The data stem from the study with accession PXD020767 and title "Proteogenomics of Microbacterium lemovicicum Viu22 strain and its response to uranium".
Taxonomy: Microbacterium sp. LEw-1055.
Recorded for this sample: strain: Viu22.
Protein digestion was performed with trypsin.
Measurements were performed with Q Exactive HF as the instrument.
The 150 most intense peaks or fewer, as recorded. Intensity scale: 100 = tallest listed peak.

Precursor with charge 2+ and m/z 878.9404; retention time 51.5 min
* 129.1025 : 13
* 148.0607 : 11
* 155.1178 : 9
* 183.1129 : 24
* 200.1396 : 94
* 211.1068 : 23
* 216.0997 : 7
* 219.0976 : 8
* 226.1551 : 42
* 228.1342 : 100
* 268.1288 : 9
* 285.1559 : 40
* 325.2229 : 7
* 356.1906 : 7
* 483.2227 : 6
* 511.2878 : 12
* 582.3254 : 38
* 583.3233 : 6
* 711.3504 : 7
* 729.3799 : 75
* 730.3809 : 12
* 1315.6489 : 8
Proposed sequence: NLGASGVEATQPKVDAAE - 90%
Modified residues: none; Monoisotopic mass: 1755.8639 Da; Error: +1.3 ppm; Matched intensity: 89%; Bond coverage: 6 of 17; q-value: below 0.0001; Measured neutral mass: 1755.866 Da; Order not shown by the fragments: N1-L2, S5-Q11, P12-A16
Peak labels: 148.06 y1 | 200.14 a2 | 211.11 b2-NH3 | 216.10 GAS internal | 219.10 y2 | 226.16 PK internal | 228.13 b2 | 268.13 b3-NH3 | 285.16 b3 | 325.22 PKV internal | 356.19 b4 | 483.22 b6-NH3 | 511.29 PKVDA internal | 582.33 PKVDAA internal | 583.32 PKVDAA internal isotope | 729.38 y7 | 730.38 y7 isotope